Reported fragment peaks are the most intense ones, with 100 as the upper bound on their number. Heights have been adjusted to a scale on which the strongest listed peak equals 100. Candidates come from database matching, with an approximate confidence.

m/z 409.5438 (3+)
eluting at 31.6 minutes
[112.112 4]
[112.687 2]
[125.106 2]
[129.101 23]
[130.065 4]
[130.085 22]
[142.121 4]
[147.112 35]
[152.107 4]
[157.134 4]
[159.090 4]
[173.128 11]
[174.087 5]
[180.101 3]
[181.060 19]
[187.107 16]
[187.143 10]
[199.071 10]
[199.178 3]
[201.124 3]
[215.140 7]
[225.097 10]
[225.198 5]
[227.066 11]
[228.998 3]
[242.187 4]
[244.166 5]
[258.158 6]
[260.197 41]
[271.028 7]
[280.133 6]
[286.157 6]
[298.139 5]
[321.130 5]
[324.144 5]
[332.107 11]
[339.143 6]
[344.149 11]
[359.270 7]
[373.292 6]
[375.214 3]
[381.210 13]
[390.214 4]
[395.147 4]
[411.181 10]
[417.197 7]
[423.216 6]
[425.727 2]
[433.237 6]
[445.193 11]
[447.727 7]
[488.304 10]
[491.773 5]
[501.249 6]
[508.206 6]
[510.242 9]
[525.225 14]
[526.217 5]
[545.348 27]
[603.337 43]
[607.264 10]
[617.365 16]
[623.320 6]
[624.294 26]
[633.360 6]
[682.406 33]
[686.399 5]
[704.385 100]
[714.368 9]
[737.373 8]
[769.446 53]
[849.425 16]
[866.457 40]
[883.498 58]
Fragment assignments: y1 147.112 | y2 260.197 | y3 359.270 | y4 545.348 | y5 682.406 | y6 769.446 | y8^2 491.773 | b3 344.149 | y1-H2O 129.101 | y1-NH3 130.085 | y2-H2O 242.187 | y7-NH3 866.457 | y7-H2O^2 433.237 | b2-H2O 227.066 | int NSH-H2O 321.130 | int NSH 339.143 | int SHW 411.181 | int HWV 423.216 | int NSHW 525.225 | imm. W 159.090
Peptide: EDVNSHWVIK, 99%
Chemical formula: C55H83N15O17
Error: +0.4 ppm

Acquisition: The biological source of the sample is Drosophila melanogaster. Sample conditions: strain: S2 cells; material: nuclear extract; extract: immunoprecipitation eluate. The peptides result from digestion with trypsin. Source instrument: Orbitrap Fusion Lumos.